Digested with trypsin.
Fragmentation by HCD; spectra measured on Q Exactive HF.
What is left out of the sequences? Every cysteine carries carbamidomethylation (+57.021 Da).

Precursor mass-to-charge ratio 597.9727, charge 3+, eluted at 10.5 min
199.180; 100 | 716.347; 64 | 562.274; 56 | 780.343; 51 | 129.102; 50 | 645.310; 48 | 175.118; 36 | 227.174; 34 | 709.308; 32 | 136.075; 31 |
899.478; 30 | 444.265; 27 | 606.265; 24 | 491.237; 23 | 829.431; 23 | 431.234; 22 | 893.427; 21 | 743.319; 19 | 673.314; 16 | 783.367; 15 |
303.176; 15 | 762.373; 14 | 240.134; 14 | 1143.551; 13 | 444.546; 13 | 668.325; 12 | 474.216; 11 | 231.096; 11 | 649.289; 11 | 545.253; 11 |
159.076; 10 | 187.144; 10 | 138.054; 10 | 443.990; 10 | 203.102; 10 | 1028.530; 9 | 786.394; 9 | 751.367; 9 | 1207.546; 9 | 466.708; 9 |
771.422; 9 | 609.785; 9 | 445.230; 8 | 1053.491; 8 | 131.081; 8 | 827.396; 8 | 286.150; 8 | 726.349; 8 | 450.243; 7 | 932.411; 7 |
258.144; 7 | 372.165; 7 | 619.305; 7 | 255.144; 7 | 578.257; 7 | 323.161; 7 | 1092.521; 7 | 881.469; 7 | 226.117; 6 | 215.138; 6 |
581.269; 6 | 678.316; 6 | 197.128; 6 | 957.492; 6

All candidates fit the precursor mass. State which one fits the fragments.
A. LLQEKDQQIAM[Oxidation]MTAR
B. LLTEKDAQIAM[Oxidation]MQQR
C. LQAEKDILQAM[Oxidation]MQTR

Select B (LLTEKDAQIAM[Oxidation]MQQR). Count the b and y ions that match: 3 for A, 15 for B and 1 for C.

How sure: fairly high, 95%
Fragment annotation: y1 at 175.118, internal LT-28 at 187.144, internal LT-18 at 197.128, a2 at 199.180, internal TE-28 at 203.102, internal LT at 215.138, b2 at 227.174, internal TE at 231.096, internal EK-18 at 240.134, internal EK at 258.144, y2-17 at 286.150, y2 at 303.176, y3 at 431.234, b8^2+ at 450.243, internal TEKD at 474.216, y4 at 562.274, y5-64 at 645.310, y11^2+ at 668.325, y5 at 709.308, y6-64 at 716.347, y13-64^2+ at 751.367, b7 at 771.422, y6 at 780.343, y13^2+ at 783.367, y7-64 at 829.431, b8-18 at 881.469, y7 at 893.427, b8 at 899.478, y8-64 at 957.492, y9-64 at 1028.530, y9 at 1092.521, y10-64 at 1143.551, y10 at 1207.546